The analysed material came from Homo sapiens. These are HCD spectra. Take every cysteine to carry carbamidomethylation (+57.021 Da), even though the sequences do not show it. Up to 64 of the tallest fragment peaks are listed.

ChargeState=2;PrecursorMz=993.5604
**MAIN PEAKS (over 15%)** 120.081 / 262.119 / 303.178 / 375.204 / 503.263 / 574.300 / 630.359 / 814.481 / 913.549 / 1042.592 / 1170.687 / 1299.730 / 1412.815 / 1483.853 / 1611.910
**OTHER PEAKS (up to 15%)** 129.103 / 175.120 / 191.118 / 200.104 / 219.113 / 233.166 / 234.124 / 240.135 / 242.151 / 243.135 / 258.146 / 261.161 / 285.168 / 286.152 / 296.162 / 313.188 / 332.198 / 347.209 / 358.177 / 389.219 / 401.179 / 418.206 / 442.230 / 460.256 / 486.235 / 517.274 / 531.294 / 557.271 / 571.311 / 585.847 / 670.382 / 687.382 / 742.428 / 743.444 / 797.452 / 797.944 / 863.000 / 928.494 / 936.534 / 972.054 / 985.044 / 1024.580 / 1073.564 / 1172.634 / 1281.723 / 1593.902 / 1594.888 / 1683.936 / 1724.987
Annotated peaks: 120.08 -> F immonium; 175.12 -> y1; 200.10 -> internal QA; 233.17 -> internal FL-CO; 234.12 -> a2; 240.14 -> internal EK-H2O; 242.15 -> internal LQ; 243.14 -> internal LE; 258.15 -> internal EK; 261.16 -> internal FL; 262.12 -> b2; 285.17 -> y2-H2O; 286.15 -> y2-NH3; 303.18 -> y2; 313.19 -> internal LQA; 347.21 -> a3; 375.20 -> b3; 389.22 -> internal FLQ; 401.18 -> y3-NH3; 418.21 -> y3; 442.23 -> internal QALE; 460.26 -> internal FLQA; 486.24 -> b4-NH3; 503.26 -> b4; 517.27 -> y4; 557.27 -> b5-NH3; 574.30 -> b5; 585.85 -> y10^2; 630.36 -> y5; 687.38 -> b6; 742.43 -> y13^2; 743.44 -> y6; 797.45 -> y7-NH3; 797.94 -> y14-NH3^2; 814.48 -> y7; 863.00 -> y15^2; 913.55 -> y8; 936.53 -> y16^2; 985.04 -> precursor-NH3^2; 1024.58 -> y9-H2O; 1042.59 -> y9; 1073.56 -> b9; 1170.69 -> y10; 1172.63 -> b10; 1281.72 -> y11-H2O; 1299.73 -> y11; 1412.82 -> y12; 1483.85 -> y13; 1593.90 -> y14-H2O; 1594.89 -> y14-NH3; 1611.91 -> y14; 1683.94 -> b15; 1724.99 -> y15
Top hit: (carb)-AFLQALEKEVAIIVDQR
Conf.: confident, 99%
Mods: carbamylation on the N-terminus | Elemental formula: C89H148N24O27 | Monoisotopic mass: 1985.0946 Da | Taxon: Homo sapiens